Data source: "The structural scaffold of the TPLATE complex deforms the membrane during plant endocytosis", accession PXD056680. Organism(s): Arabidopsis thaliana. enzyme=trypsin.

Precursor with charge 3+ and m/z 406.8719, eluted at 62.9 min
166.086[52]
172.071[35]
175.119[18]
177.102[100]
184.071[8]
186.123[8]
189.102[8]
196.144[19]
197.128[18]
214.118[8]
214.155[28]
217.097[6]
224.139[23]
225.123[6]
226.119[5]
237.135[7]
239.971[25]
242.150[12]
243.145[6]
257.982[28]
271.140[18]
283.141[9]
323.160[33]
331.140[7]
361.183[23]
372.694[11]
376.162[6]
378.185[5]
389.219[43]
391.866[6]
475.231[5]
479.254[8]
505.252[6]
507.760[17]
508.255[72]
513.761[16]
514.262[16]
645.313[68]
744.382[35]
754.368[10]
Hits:
  (cam)-FGNVVHFGER, very likely
Mods: carbamidomethylation on the N-terminus
Chemical formula: C55H79N17O15
Calculated mass: 1217.5942 Da
Mass error: -0.2 ppm
Explained intensity: 57%
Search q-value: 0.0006
Order not shown by the fragments: G8-E9
Explained peaks:
166.086[52] (unknown)
172.071[35] (int GN)
175.119[18] (y1)
177.102[100] (a1)
184.071[8] (unknown)
186.123[8] (int NV-CO)
189.102[8] (unknown)
196.144[19] (unknown)
197.128[18] (unknown)
214.118[8] (int NV)
214.155[28] (unknown)
217.097[6] (unknown)
224.139[23] (unknown)
225.123[6] (unknown)
226.119[5] (unknown)
237.135[7] (int VH)
239.971[25] (unknown)
242.150[12] (unknown)
243.145[6] (unknown)
257.982[28] (unknown)
271.140[18] (int GNV)
283.141[9] (unknown)
323.160[33] (y5++)
331.140[7] (unknown)
361.183[23] (y3)
372.694[11] (y6++)
376.162[6] (b3)
378.185[5] (unknown)
389.219[43] (unknown)
391.866[6] (unknown)
475.231[5] (b4)
479.254[8] (y8++)
505.252[6] (unknown)
507.760[17] (y9++)
508.255[72] (y4)
513.761[16] (unknown)
514.262[16] (unknown)
645.313[68] (y5)
744.382[35] (y6)
754.368[10] (unknown)